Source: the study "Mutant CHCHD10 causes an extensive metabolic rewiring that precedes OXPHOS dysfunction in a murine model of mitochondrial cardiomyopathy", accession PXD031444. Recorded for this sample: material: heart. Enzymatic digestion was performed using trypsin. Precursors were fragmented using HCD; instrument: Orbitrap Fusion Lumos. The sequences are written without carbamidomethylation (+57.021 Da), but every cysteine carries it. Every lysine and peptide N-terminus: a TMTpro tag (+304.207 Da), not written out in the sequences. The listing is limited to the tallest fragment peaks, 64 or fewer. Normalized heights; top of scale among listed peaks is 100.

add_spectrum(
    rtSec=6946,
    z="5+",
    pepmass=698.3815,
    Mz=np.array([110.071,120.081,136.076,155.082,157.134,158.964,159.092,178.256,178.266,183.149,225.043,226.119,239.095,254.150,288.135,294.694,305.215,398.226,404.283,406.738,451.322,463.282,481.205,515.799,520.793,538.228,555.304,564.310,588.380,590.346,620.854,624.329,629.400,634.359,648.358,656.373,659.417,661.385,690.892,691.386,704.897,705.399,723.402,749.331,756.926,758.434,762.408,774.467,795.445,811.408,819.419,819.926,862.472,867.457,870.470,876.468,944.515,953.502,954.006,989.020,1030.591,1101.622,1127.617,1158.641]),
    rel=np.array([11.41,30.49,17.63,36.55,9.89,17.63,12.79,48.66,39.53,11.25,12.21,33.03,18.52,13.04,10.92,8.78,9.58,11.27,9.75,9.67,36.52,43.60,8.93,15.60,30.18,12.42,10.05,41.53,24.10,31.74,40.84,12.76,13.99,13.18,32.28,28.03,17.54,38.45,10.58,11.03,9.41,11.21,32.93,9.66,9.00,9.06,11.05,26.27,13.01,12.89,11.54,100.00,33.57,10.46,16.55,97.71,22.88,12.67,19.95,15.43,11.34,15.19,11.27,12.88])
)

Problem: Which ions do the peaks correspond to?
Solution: 819.926: b14++ | 876.468: b15++ | 463.282: y5++ | 564.310: y7++ | 620.854: y8++ | 661.385: b4 | 155.082: int PG | 451.322: y1 | 226.119: int PGA | 648.358: b11++ | 590.346: b3 | 520.793: y6++ | 656.373: y9++ | 774.467: b5 | 588.380: y2 | 954.006: b17++ isotope | 659.417: y3 | 989.020: b18++ | 1101.622: b9 | 795.445: y4-NH3 | 811.408: b14-NH3++ | 1158.641: b10 | 953.502: b17++ | 110.071: H immonium | 1030.591: b8 | 1127.617: y7 | 398.226: y4-NH3++ | 705.399: b12++ isotope | 762.408: b13++ | 690.892: y10-H2O++ | 867.457: b15-H2O++ | 555.304: y7-H2O++ | 404.283: b1 | 406.738: y4++ | 305.215: tag ion | 704.897: b12++ | 481.205: int HLDD | 294.694: y2++

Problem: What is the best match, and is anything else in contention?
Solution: VADALANAAGHLDDLPGALSALSDLH[Oxidation]AHK, 90%

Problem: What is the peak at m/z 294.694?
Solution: m/z 294.694 is identified as y2++, representing the last 2 residues (HK), charge 2+.

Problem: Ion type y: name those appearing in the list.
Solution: y1, y2, y3, y4, y5, y6, y7, y8 and y9.